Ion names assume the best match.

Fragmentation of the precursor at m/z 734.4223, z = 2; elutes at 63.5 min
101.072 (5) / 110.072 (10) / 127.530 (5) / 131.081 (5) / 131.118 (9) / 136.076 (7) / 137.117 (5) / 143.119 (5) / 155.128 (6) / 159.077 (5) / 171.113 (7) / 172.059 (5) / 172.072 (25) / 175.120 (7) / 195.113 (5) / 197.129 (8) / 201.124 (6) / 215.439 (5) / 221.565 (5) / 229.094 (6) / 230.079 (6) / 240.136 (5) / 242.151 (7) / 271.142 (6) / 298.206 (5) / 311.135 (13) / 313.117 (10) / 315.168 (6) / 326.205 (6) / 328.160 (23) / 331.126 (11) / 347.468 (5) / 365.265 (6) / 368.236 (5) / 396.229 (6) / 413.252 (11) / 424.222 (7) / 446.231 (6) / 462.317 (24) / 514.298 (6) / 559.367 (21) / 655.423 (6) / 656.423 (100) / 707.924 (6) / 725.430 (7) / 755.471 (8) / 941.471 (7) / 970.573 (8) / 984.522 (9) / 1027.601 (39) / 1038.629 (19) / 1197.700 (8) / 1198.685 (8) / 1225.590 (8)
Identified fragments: 131.081 -> int(SA-CO), 137.117 -> y1-H2O, 143.119 -> int(GI-CO), 155.128 -> y1, 159.077 -> int(SA), 171.113 -> int(GI), 172.072 -> b2, 195.113 -> int(PP), 197.129 -> int(VP), 271.142 -> b3, 311.135 -> b4-NH3, 315.168 -> int(IGGS), 328.160 -> b4, 365.265 -> y3, 424.222 -> b5-NH3, 462.317 -> y4, 514.298 -> y11++, 559.367 -> y5, 656.423 -> y6, 725.430 -> p-H2O++, 970.573 -> y10, 1027.601 -> y11, 1197.700 -> y13
Peptide call: GNVGIGGSAVPPPPIK[+8.0142] (99%)
Calculated monoisotopic mass: 1466.8337 Da
Precursor error: -2.5 ppm
Share of listed intensity explained: 61%
Cleavages seen: 10 of 15
Observed mass: 1466.830 Da
Order not fixed by the main ion series: G1-N2, G7-V10, P14-I15

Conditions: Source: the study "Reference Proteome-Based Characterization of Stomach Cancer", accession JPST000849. The sample under study is from Homo sapiens. Conditions of this sample: strain: SNU-1; material: cells; health: stomach cancer; fraction: fraction 7. Protease: trypsin. Which instrument and fragmentation? Q Exactive and HCD.